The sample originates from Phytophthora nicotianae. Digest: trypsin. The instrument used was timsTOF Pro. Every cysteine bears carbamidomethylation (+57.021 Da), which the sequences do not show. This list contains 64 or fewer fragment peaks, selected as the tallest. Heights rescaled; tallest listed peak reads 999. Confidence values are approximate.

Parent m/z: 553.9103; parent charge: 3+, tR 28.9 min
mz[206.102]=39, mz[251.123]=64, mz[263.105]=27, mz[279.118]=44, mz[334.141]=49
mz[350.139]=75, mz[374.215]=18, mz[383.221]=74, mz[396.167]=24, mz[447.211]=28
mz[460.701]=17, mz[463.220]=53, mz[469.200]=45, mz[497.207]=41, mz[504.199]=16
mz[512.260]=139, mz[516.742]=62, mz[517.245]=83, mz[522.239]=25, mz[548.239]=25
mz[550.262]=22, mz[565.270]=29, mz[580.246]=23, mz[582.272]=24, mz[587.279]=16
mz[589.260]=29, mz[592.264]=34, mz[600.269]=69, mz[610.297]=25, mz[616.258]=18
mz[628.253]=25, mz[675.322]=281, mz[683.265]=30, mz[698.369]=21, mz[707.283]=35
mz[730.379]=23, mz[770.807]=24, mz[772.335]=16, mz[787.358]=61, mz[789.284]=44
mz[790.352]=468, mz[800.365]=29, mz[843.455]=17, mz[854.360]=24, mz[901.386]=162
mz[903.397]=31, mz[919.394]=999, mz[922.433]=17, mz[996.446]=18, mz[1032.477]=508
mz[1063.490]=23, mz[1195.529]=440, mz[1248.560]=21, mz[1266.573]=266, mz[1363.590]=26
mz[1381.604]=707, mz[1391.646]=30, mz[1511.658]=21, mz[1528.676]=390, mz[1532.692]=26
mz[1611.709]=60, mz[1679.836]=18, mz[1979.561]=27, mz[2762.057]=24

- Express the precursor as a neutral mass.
  Mass (neutral) 1658.709 Da, computed as (m/z − 1.00728) × 3.

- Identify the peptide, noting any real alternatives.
  MFDAYLEDYEHAR [0.99]

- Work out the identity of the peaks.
  - a2, 251.123
- internal-FD, 263.105
- b2, 279.118
- internal-FDA, 334.141
- internal-DAY, 350.139
- y3, 383.221
- internal-DAYL, 463.220
- internal-FDAY, 497.207
- y4, 512.260
- y8(2+), 516.742
- prec-NH3(3+), 548.239
- b5, 628.253
- y5, 675.322
- y6-H2O, 772.335
- y6, 790.352
- y7-H2O, 901.386
- y7, 919.394
- y8, 1032.477
- y9, 1195.529
- y10-H2O, 1248.560
- y10, 1266.573
- y11-H2O, 1363.590
- y11, 1381.604
- y12-NH3, 1511.658
- y12, 1528.676